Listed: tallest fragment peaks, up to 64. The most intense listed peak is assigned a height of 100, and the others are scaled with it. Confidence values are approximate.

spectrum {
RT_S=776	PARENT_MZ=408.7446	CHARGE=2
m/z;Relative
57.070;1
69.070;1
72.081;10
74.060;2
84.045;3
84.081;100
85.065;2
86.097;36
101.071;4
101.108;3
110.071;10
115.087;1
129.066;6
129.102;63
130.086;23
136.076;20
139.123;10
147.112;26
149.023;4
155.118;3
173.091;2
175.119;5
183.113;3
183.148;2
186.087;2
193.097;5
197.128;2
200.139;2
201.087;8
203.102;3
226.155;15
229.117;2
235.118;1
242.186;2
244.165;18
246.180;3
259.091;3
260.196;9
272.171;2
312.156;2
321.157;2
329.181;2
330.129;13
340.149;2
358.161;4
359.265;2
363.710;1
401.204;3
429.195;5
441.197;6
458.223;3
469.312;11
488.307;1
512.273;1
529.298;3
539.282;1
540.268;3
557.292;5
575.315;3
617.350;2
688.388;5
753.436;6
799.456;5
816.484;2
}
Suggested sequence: KAEEVIK - near certain
Chemical formula: C36H65N9O12
Precursor error: -0.8 ppm
Bond coverage: 6 of 6
Neutral mass: 815.475 Da
Order not fixed by the main ion series: none
Annotated peaks:
72.08  imm(V)
84.05  imm(E-H2O)
84.08  imm(K-NH3)
86.10  imm(L/I)
101.11  a1
129.10  y1-H2O
130.09  y1-NH3
147.11  y1
183.11  b2-NH3
200.14  b2
242.19  y2-H2O
260.20  y2
312.16  b3-NH3
329.18  b3
330.13  int AEE
340.15  int EEV-H2O
358.16  int EEV
359.27  y3
429.20  int AEEV
441.20  b4-NH3
458.22  b4
488.31  y4
529.30  a5
539.28  b5-H2O
540.27  b5-NH3
557.29  b5
617.35  y5
688.39  y6
816.48  precursor

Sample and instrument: Sample origin: Schistosoma mansoni. Sample conditions: material: male head; time: adult, 45 days after mouse infection; sex: male. Cleavage enzyme: trypsin.